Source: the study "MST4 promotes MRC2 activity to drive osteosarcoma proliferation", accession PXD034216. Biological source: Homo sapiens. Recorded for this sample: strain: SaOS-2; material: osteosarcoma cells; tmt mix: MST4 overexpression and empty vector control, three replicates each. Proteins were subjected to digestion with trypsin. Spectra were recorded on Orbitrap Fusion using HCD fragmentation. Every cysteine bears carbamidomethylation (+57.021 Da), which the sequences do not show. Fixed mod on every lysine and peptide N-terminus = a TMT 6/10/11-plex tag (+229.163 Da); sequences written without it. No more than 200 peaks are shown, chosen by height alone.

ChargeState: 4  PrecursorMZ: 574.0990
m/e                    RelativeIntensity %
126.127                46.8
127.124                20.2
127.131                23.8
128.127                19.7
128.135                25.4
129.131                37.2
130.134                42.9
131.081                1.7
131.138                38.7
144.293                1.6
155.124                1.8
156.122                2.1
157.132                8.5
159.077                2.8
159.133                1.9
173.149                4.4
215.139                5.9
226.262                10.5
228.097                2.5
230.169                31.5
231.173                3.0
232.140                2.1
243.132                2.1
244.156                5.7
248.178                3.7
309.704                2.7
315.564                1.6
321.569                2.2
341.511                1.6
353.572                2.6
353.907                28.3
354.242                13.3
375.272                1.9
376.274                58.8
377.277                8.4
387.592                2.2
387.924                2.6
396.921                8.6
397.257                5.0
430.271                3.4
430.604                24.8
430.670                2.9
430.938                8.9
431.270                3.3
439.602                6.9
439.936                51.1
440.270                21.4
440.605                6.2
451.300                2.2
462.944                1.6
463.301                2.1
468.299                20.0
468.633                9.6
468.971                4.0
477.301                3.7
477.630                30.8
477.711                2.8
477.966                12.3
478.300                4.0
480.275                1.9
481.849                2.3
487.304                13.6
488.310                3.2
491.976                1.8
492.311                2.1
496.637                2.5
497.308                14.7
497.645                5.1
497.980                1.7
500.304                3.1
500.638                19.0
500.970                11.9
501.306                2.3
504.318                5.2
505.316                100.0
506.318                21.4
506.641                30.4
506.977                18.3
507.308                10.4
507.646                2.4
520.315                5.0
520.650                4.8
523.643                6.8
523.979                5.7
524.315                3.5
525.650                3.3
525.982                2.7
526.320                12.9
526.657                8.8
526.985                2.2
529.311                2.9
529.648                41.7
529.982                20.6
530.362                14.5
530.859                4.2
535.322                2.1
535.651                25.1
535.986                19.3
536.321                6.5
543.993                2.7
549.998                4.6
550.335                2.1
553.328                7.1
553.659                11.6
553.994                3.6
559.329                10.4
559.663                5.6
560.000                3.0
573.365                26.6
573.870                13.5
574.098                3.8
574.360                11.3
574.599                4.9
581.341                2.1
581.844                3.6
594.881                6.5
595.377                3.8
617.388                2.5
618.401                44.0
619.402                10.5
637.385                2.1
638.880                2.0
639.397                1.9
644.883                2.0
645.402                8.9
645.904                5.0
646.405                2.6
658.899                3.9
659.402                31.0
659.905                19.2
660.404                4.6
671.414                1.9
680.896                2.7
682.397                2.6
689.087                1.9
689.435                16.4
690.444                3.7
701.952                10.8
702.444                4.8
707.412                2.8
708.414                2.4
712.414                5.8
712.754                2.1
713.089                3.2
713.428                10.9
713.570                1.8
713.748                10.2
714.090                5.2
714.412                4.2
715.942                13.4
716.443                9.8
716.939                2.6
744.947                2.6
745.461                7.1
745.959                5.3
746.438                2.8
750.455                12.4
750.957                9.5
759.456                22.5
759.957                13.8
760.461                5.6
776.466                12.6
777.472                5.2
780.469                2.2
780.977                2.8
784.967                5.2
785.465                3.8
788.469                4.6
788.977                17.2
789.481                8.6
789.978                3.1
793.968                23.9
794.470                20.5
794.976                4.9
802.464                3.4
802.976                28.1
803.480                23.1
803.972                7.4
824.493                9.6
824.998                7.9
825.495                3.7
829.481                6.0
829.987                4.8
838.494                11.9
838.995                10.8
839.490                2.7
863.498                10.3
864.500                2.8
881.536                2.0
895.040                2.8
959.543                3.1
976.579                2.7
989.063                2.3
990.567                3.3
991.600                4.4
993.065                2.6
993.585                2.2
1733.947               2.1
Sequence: KKDEELSSALEK - 99%
Modified residues: only the fixed ones
Calculated monoisotopic mass: 2292.3712 Da
Intensity explained: 66%
Backbone bonds with an ion: 10 of 11
Species: Homo sapiens
Residues whose order the peaks leave open: K1-K2
Annotated peaks:
505.316 y2
376.274 y1
439.936 b5³⁺
126.127 reporter
618.401 y3
130.134 reporter
131.138 reporter
129.131 reporter
230.169 tag ion
659.402 b5²⁺
477.630 b6³⁺
506.641 b7³⁺
353.907 b3³⁺
802.976 b8²⁺
128.135 reporter
535.651 b8³⁺
793.968 b8-H2O²⁺
127.131 reporter
803.480 b8²⁺+i
759.456 b7²⁺
440.270 b5³⁺+i
506.318 y2+i
794.470 b8-H2O²⁺+i
127.124 reporter
128.127 reporter
535.986 b8³⁺+i
659.905 b5²⁺+i
506.977 b7³⁺+i
689.435 y4
530.362 b3²⁺
759.957 b7²⁺+i
487.304 y2-H2O
715.942 b6²⁺
354.242 b3³⁺+i
776.466 y5
750.455 b7-H2O²⁺
477.966 b6³⁺+i
838.494 b9²⁺
838.995 b9²⁺+i
619.402 y3+i
507.308 b7³⁺+2i
559.329 b9³⁺
863.498 y6
716.443 b6²⁺+i
750.957 b7-H2O²⁺+i
396.921 b4³⁺
377.277 y1+i
594.881 b4²⁺
536.321 b8³⁺+2i
440.605 b5³⁺+2i
829.481 b9-H2O²⁺
215.139 EL-CO internal
244.156 y2-H2O²⁺
559.663 b9³⁺+i
760.461 b7²⁺+2i
777.472 y5+i
397.257 b4³⁺+i
794.976 b8-H2O²⁺+2i
829.987 b9-H2O²⁺+i
660.404 b5²⁺+2i
530.859 b3²⁺+i
478.300 b6³⁺+2i
574.098 precursor⁴⁺
595.377 b4²⁺+i
690.444 y4+i
488.310 y2-H2O+i
959.543 b11²⁺
231.173 tag ion+i
560.000 b9³⁺+2i
864.500 y6+i
895.040 b10²⁺
159.077 SA internal
839.490 b9²⁺+2i
976.579 y7
309.704 y3²⁺
716.939 b6²⁺+2i
507.646 b7³⁺+3i
243.132 EL internal
480.275 y7-NH3²⁺
131.081 SA-CO internal
315.564 b2³⁺